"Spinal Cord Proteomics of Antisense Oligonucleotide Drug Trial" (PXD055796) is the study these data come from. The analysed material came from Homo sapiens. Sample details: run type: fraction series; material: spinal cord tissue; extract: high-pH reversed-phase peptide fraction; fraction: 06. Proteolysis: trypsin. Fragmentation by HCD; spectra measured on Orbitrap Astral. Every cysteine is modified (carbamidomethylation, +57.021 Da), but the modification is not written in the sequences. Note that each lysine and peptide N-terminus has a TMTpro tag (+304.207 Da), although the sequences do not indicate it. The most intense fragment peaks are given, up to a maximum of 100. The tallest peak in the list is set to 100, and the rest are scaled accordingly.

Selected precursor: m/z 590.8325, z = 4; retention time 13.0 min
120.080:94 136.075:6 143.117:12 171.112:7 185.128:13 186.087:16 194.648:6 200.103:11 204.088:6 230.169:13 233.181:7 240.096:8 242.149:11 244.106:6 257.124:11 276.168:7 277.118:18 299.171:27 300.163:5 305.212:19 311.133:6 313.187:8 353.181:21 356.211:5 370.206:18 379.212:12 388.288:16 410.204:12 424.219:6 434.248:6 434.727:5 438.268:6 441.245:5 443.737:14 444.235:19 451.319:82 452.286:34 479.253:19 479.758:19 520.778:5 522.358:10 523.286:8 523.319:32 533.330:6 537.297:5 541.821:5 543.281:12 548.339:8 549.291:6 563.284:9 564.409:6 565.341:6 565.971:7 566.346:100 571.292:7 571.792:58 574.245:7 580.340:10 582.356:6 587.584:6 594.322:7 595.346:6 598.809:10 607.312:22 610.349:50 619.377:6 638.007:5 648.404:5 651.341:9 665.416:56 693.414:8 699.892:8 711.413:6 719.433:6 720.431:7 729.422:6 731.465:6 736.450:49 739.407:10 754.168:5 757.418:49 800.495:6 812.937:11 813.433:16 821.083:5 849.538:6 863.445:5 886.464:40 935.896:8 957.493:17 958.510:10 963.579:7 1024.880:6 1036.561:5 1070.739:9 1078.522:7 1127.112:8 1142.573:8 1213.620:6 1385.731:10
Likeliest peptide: FASFEAQGALANIAVDK (prob. 99%)
PTMs: only the fixed ones; Calculated monoisotopic mass: 2359.3033 Da; Precursor mass error: -1.0 ppm; Bond coverage: 14 of 16; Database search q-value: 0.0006; From protein: HLA class II histocompatibility antigen, DR alpha chain (HLA-DRA, P01903); Position in protein: 76-92
Fragment assignments:
566.346 → y2
120.080 → Imm-F
451.319 → y1
665.416 → y3
610.349 → b3
736.450 → y4
757.418 → b4
886.464 → b5
452.286 → b1
523.319 → b2
299.171 → internal LAN
305.212 → whole tag
277.118 → internal FE
370.206 → internal QGAL
957.493 → b6
186.087 → internal QG
185.128 → internal AL
143.117 → internal AV-CO
257.124 → internal AQG
242.149 → internal GAL
200.103 → internal AQ
739.407 → b4-H2O
313.187 → internal GALA
548.339 → y2-H2O
693.414 → y11-H2O++
1142.573 → b8
963.579 → y6
171.112 → internal AV
1213.620 → b9
565.341 → y8-H2O++
729.422 → y12-NH3++
582.356 → a3
849.538 → y5
719.433 → y4-NH3